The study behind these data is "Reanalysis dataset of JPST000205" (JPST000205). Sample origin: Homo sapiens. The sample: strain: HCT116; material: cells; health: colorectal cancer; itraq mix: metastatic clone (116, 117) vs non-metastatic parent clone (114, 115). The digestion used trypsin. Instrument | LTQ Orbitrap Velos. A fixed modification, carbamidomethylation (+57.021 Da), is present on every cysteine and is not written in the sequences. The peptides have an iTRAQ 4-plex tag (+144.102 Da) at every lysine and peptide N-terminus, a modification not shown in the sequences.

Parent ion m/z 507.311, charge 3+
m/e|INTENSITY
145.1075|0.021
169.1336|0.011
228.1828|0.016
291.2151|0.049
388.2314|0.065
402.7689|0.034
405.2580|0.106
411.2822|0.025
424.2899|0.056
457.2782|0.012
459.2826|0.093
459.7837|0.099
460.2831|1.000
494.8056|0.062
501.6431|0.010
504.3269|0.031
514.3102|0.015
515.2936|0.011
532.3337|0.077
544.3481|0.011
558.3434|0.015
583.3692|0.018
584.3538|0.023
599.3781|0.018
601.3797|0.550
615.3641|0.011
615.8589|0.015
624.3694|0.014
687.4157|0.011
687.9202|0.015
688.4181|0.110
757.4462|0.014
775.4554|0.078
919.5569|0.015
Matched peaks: 460.2831 b4++, 601.3797 y4+, 405.2580 y2+, 532.3337 b2+, 388.2314 y2-NH3+, 494.8056 y6++, 291.2151 y1+, 402.7689 b3++, 504.3269 y3+, 584.3538 y4-NH3+, 145.1075 cleaved tag, 583.3692 y4-H2O+, 919.5569 b4+, 615.8589 b7++ isotope, 558.3434 b6++, 615.3641 b7++, 501.6431 parent-NH3+++
Best candidate: KDKDPVNK - very likely, 90%
Monoisotopic mass: 1518.9217 Da; Explained intensity: 78%; Backbone bonds with an ion: 6 of 7; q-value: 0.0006; Protein: Small ribosomal subunit protein eS25 (RPS25, P62851); Location: 18-25; Protein's organism: Homo sapiens; Measured neutral mass: 1518.911 Da